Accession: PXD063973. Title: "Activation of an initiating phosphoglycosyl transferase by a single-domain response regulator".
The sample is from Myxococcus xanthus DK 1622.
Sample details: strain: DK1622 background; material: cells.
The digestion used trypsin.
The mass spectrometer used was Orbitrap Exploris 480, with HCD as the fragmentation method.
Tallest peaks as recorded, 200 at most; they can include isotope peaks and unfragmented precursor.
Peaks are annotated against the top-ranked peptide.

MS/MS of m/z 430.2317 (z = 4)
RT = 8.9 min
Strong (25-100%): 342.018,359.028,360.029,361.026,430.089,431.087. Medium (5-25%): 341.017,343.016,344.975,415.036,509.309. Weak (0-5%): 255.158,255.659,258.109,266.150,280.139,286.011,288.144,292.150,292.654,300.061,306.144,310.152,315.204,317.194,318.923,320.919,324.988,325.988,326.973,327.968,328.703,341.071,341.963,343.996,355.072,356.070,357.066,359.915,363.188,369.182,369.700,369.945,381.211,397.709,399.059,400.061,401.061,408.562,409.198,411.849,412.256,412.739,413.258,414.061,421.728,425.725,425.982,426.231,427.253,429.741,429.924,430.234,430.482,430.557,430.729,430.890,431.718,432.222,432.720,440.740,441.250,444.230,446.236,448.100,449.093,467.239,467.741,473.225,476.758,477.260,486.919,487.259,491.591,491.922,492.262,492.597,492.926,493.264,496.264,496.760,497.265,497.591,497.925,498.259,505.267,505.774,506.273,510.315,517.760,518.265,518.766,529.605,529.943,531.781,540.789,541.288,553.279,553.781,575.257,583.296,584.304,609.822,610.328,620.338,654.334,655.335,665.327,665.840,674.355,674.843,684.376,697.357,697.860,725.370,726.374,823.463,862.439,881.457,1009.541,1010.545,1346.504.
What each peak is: 292.150 y5++ | 292.654 y5++ M+1 | 317.194 y3+ | 363.188 y7++ | 369.700 y14++++ | 425.725 precursor-H2O++++ | 430.234 precursor++++ | 430.482 precursor++++ M+1 | 430.729 precursor++++ M+2 | 446.236 y4+ | 467.239 y9++ | 467.741 y9++ M+1 | 491.591 b14+++ | 492.597 y14+++ | 517.760 y10++ | 518.265 y10++ M+1 | 518.766 y10++ M+2 | 553.279 y11++ | 553.781 y11++ M+1 | 583.296 y5+ | 584.304 y5+ M+1 | 609.822 y12++ | 610.328 y12++ M+1 | 654.334 y6+ | 655.335 y6+ M+1 | 725.370 y7+ | 726.374 y7+ M+1
Proposed sequence: LEKELATAHAAHEAAR (prob. 0.90)
Elemental formula: C73H120N24O24
Calculated monoisotopic mass: 1716.8907 Da
Explained intensity: 7%
Cleavages seen: 11 of 15
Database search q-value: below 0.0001
Protein: Sec-independent protein translocase protein TatC (tatC, Q1CZY2)
Residues: 275-290